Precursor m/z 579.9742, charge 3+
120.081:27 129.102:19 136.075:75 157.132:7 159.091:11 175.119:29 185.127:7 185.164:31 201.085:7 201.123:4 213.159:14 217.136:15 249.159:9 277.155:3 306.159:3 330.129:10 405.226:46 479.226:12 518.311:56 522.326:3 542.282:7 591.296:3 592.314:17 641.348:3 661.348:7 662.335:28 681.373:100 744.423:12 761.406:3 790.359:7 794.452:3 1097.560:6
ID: VLAEEVSDTLYLVMR
Certainty: firm
Modified residues: none
Molecular formula: C77H128N18O25S
Calculated mass: 1736.9019 Da
Backbone bonds with an ion: 9 of 14
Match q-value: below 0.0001
Protein match: Phospho-2-dehydro-3-deoxyheptonate aldolase (aroF-I, Q88KG6)
Residues: 91-105
Species: Pseudomonas putida
Observed mass: 1736.901 Da
Fragment ions: 681.373 -> y(5), 136.075 -> Y immonium, 518.311 -> y(4), 405.226 -> y(3), 185.164 -> a(2), 175.119 -> y(1), 213.159 -> b(2), 330.129 -> int. AEE, 249.159 -> int. LY-CO, 542.282 -> b(5), 201.085 -> int. AE, 157.132 -> int. LA-CO, 185.127 -> int. LA, 1097.560 -> y(9), 277.155 -> int. LY, 306.159 -> y(2), 641.348 -> b(6), 794.452 -> y(6)

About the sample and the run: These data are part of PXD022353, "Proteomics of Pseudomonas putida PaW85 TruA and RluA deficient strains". Sample source (organism): Pseudomonas putida KT2440. Sample conditions: strain: PaW85 (KT2440 isogenic); material: whole cells; genotype: rluA deletion; medium: M9 glucose + casamino acids; time: mid-log phase. The sample was digested using trypsin. The mass spectrometer used for acquisition was LTQ Orbitrap XL.